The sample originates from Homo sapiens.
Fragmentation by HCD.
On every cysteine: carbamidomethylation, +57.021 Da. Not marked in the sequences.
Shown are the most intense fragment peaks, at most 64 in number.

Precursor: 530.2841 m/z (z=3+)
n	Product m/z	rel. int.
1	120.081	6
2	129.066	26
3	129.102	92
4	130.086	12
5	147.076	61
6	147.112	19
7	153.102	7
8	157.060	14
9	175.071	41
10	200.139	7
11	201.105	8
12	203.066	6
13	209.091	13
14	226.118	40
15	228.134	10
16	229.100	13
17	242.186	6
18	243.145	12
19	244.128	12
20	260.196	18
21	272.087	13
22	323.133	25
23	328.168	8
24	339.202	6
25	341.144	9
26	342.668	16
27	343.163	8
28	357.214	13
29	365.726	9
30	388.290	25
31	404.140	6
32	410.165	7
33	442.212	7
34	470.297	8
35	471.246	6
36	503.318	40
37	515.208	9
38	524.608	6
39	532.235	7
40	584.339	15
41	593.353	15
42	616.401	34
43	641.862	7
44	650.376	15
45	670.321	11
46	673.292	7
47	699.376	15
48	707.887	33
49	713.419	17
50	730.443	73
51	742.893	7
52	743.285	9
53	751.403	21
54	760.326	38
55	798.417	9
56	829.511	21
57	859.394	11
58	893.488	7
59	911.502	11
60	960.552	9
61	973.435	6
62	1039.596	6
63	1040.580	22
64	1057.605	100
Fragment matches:
- y1, 147.11
- y2, 260.20
- y3, 388.29
- y4, 503.32
- y5, 616.40
- y6, 730.44
- y6++, 365.73
- y7, 829.51
- y8, 960.55
- y9, 1057.61
- y10++, 593.35
- y11++, 650.38
- y12++, 707.89
- y13++, 751.40
- b2, 175.07
- b4, 404.14
- b5, 532.24
- b7, 760.33
- b8, 859.39
- b9, 973.44
- y1-H2O, 129.10
- y1-NH3, 130.09
- y2-H2O, 242.19
- y6-NH3, 713.42
- y6-NH3++, 357.21
- y9-H2O, 1039.60
- y9-NH3, 1040.58
- y11-NH3++, 641.86
- y12-NH3++, 699.38
- y13-NH3++, 742.89
- b2-H2O, 157.06
- b3-H2O, 272.09
- b5-NH3, 515.21
- a2, 147.08
- prec-NH3+++, 524.61
- NL-CO internal, 200.14
- PM-CO internal, 201.11
- SD internal, 203.07
- NL internal, 228.13
- PM internal, 229.10
- NK internal, 243.15
- DK internal, 244.13
- PMV internal, 328.17
- PMVN internal, 442.21
- LDKL internal, 470.30
- PMVNLD internal, 670.32
ID: SSDNKPMVNLDKLK
P(correct): 99%
Close rivals: none
Molecular formula: C67H117N19O23S; Theoretical neutral mass: 1587.8290 Da; Precursor error: +0.9 ppm; Share of listed intensity explained: 80%; Protein match: SAP domain-containing ribonucleoprotein (SARNP, P82979); Protein positions: 138-151; Observed mass: 1587.830 Da; Order taken from the database: none